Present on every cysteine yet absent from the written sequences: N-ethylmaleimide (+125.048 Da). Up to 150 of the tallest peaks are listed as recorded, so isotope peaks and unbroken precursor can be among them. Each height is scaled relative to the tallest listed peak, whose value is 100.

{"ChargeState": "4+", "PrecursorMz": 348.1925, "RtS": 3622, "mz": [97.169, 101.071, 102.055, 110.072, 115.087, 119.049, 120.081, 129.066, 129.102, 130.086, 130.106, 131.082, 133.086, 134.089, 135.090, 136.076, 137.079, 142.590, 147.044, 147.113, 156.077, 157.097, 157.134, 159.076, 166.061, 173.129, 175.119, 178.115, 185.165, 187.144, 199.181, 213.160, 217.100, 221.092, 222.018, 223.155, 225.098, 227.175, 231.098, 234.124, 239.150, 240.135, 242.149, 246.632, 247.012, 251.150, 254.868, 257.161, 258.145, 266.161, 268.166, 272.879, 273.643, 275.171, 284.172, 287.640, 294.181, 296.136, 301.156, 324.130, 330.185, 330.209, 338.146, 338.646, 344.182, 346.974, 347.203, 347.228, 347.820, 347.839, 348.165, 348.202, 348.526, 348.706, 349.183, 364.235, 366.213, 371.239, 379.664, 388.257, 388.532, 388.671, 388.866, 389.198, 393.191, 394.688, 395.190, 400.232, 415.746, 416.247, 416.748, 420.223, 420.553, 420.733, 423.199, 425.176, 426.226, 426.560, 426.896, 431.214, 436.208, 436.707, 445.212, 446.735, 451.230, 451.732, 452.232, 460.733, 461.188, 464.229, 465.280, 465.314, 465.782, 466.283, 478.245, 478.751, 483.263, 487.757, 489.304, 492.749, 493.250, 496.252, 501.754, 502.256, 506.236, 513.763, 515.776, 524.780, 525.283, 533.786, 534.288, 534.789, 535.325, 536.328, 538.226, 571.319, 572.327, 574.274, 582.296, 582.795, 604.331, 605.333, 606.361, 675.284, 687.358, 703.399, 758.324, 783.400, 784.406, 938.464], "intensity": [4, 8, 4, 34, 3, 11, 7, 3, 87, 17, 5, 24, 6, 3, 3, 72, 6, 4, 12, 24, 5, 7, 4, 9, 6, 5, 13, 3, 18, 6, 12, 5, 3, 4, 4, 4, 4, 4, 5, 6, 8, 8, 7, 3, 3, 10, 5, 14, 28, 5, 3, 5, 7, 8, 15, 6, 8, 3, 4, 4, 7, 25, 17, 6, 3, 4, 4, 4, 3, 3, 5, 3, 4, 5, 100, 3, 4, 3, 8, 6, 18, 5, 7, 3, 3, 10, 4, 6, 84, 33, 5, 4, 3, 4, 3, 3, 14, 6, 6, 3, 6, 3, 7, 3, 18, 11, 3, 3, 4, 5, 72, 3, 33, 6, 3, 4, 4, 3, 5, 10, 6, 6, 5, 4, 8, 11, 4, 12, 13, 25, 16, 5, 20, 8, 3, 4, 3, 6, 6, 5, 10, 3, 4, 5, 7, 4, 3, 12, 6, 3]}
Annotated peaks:
| m/z | ion |
|---|---|
| 147.113 | y1+ |
| 275.171 | y2+ |
| 388.257 | y3+ |
| 489.304 | y4+ |
| 604.331 | y5+ |
| 703.399 | y6+ |
| 420.733 | y7++ |
| 478.245 | y8++ |
| 513.763 | y9++ |
| 582.296 | y10++ |
| 388.532 | y10+++ |
| 426.226 | y11+++ |
| 227.175 | b2+ |
| 364.235 | b3+ |
| 687.358 | b6+ |
| 344.182 | b6++ |
| 451.230 | b8++ |
| 301.156 | b8+++ |
| 501.754 | b9++ |
| 129.102 | y1-H2O+ |
| 130.086 | y1-NH3+ |
| 257.161 | y2-H2O+ |
| 258.145 | y2-NH3+ |
| 938.464 | y8-NH3+ |
| 492.749 | b9-H2O++ |
| 199.181 | a2+ |
| 324.130 | internal HAD |
| 423.199 | internal ADHV |
| 461.188 | internal HADH |
| 101.071 | imm(Q) |
| 110.072 | imm(H) |
| 130.106 | y1-H2O+ 13C |
| 388.866 | y10+++ 13C |
| 389.198 | y10+++ 13C2 |
| 426.560 | y11+++ 13C |
| 426.896 | y11+++ 13C2 |
| 451.732 | b8++ 13C |
| 452.232 | b8++ 13C2 |
| 493.250 | b9-H2O++ 13C |
| 502.256 | b9++ 13C |
| 582.795 | y10++ 13C |
| 605.333 | y5+ 13C |
Peptide: LLHADHVDTLQK (high)
Modifications: none | Precursor mass error: -0.2 ppm | Intensity explained: 30% | Bonds covered: 11 of 11 | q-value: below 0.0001 | Source protein: Karst, isoform E (kst, A8JNJ6) | Species: Drosophila melanogaster | Residues whose order the peaks leave open: none

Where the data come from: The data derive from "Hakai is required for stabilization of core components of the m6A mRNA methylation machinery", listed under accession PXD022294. This one is from Drosophila melanogaster. Protein digestion was performed with trypsin. Mass spectrometer Q Exactive Plus, fragmentation HCD.